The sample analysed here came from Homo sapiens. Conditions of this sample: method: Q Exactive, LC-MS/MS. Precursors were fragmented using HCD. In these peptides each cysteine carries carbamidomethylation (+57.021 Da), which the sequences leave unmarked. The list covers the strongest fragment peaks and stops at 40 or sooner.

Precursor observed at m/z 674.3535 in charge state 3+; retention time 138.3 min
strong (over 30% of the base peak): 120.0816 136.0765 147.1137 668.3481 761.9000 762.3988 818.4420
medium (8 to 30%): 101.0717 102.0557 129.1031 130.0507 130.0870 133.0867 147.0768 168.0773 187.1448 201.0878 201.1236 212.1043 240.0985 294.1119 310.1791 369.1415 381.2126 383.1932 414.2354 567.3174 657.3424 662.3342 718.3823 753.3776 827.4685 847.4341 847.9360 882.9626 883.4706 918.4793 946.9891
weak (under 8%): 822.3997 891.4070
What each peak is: y1 +K (147.1137), y2 +Y (310.1791), y3 +A (381.2126), y5 +SV (567.3174), y12^2 (718.3823), y13^2 +S (761.9000), y14^2 +L (818.4420), y15^2 +E (882.9626), y16^2 +A (918.4793), y17^2 +G (946.9891), y1-H2O (129.1031), y1-NH3 (130.0870), y2-NH3^2 (147.0768), y13-NH3^2 (753.3776), b2-H2O (168.0773), b3-NH3 (240.0985), b4-NH3 (369.1415), b16-H2O^2 (847.4341), b16-NH3^2 (847.9360), a1 (101.0717), parent-H2O^3 (668.3481), internal AE (201.0878), internal LS (201.1236), imm. E (102.0557), imm. Y (136.0765), y13^2 13C (762.3988), y15^2 13C (883.4706)
Shortlist:
* QGAELSNEERNLLSVAYK (prob. 0.99)
PTMs: none; Calculated monoisotopic mass: 2020.0225 Da; Precursor error: +8.0 ppm; Backbone bonds with an ion: 10 of 17; Observed mass: 2020.039 Da